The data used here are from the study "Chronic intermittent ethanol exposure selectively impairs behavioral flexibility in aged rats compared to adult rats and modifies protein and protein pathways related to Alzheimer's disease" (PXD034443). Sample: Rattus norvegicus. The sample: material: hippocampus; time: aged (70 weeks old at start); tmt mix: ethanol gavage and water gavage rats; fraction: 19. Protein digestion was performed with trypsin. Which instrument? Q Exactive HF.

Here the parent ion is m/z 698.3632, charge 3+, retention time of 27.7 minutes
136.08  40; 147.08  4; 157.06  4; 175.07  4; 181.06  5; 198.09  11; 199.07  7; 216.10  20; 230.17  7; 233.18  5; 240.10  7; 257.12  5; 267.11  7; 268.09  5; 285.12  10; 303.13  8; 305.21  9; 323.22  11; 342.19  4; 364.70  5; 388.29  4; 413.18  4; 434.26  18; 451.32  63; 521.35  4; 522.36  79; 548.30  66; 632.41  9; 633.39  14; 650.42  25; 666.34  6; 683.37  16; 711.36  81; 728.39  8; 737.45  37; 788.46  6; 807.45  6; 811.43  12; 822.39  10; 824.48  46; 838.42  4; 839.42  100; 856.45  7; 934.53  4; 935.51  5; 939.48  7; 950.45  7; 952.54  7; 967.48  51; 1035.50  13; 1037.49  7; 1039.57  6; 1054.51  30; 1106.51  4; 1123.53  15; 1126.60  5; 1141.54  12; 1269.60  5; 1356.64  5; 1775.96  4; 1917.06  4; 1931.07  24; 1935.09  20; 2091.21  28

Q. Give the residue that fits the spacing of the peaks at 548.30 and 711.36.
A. The separation is 163.06, consistent with tyrosine (Y) at residue mass 163.06.

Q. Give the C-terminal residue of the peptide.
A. K, that is, lysine.

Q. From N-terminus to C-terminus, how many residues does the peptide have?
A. The peptide is 13 residues long.

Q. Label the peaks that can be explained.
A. 839.42 -> b4; 711.36 -> b3; 522.36 -> y2; 548.30 -> b2; 451.32 -> y1; 967.48 -> b5; 824.48 -> y5; 136.08 -> Imm-Y; 737.45 -> y4; 1054.51 -> b6; 650.42 -> y3; 216.10 -> internal QS; 434.26 -> b1; 683.37 -> a3; 1123.53 -> b7-18; 633.39 -> y3-17; 811.43 -> a4; 1141.54 -> b7; 198.09 -> internal QS-18; 285.12 -> internal QSS-18; 822.39 -> b4-17; 305.21 -> intact tag; 632.41 -> y3-18; 303.13 -> internal QSS; 950.45 -> b5-17; 1037.49 -> b6-17; 952.54 -> y6; 939.48 -> a5; 807.45 -> y5-17; 1039.57 -> y7; 1356.64 -> b9; 1126.60 -> y8; 257.12 -> internal QQ; 935.51 -> y6-17; 1269.60 -> b8; 175.07 -> internal SS; 934.53 -> y6-18; 147.08 -> internal SS-28; 157.06 -> internal SS-18

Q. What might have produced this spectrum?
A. [+304.2071]-ENYQQSSQSSQAK[+304.2071], confident

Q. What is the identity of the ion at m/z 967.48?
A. The peak at m/z 967.48 is assigned to b5, which represents the first 5 residues (ENYQQ), charge 1+.